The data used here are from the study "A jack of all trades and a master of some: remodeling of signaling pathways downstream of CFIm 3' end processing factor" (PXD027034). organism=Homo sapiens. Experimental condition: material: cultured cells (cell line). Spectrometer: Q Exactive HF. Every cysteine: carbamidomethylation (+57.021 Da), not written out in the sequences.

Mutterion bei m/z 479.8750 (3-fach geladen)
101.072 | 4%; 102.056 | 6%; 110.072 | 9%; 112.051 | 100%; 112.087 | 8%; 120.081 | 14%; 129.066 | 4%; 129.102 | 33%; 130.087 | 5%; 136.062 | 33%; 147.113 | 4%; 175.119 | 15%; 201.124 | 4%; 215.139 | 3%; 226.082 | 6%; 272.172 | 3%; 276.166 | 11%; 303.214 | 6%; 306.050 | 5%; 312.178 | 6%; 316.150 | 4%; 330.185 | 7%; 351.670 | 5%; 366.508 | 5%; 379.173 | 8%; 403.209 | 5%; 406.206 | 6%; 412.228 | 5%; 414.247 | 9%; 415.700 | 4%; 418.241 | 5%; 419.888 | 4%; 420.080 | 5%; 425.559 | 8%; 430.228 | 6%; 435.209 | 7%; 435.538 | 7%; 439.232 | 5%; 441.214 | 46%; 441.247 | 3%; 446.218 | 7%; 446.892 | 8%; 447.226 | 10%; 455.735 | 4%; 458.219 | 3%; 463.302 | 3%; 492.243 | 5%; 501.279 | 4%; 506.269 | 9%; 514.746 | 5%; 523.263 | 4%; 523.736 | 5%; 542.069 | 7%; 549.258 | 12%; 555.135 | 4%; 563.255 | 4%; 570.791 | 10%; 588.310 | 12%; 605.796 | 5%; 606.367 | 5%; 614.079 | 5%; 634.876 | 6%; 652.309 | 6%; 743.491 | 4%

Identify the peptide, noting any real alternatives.
- ELS[+79.9663]HRDQSETR [high, 99%]

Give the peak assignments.
y1 (175.119) | y2 (276.166) | y4 (492.243) | y7²⁺ (446.218) | y8²⁺ (514.746) | y9-H3PO4²⁺ (549.258) | y10-H3PO4²⁺ (605.796) | a1 (102.056) | a2 (215.139) | imm(Q) (101.072) | imm(H) (110.072) | imm(R-NH3) (112.087)

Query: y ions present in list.
y1, y2, y4, y7 and y8.

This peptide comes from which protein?
Probable helicase with zinc finger domain (HELZ, P42694), residues 1582 to 1592.

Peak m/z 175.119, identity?
It is y1 at m/z 175.119: the last residue (R), charge 1+.